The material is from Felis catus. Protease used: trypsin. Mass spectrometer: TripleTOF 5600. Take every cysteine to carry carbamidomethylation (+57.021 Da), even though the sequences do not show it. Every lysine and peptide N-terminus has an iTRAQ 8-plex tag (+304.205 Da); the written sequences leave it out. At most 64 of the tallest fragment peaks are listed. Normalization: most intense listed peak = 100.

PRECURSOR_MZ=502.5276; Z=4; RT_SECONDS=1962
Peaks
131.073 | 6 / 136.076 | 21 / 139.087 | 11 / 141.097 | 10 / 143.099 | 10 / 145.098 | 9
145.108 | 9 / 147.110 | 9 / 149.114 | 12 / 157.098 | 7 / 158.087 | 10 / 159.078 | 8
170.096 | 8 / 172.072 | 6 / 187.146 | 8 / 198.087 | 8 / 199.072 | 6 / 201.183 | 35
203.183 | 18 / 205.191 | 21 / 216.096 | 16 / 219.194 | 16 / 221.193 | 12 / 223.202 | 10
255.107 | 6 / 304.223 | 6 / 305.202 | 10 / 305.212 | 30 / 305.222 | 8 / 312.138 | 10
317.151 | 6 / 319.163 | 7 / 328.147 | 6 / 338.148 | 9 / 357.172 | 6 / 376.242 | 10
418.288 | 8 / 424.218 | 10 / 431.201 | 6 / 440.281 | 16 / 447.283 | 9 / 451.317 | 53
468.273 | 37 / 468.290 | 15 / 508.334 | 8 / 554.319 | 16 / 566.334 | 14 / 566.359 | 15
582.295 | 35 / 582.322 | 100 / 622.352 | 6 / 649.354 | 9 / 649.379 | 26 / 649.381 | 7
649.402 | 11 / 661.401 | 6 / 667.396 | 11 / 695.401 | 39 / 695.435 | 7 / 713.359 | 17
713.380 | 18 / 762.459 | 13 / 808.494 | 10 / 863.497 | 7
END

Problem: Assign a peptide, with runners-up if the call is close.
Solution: YNILGTNTIM(ox)DK - very high

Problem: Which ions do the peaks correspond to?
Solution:
136.076 → imm. Y
305.212 → cleaved tag
440.281 → a(1)
451.317 → y(1)
468.273 → b(1)
554.319 → a(2)
566.334 → y(2)
582.322 → b(2)
649.381 → y(3)-CH4SO
667.396 → a(3)
695.401 → b(3)
713.380 → y(3)
762.459 → y(4)-CH4SO
808.494 → b(4)

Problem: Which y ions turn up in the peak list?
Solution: y1, y2 and y3.

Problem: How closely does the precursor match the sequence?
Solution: Compared with the calculated m/z (502.5315), the error amounts to -7.7 ppm.

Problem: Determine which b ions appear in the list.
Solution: b1, b2, b3 and b4.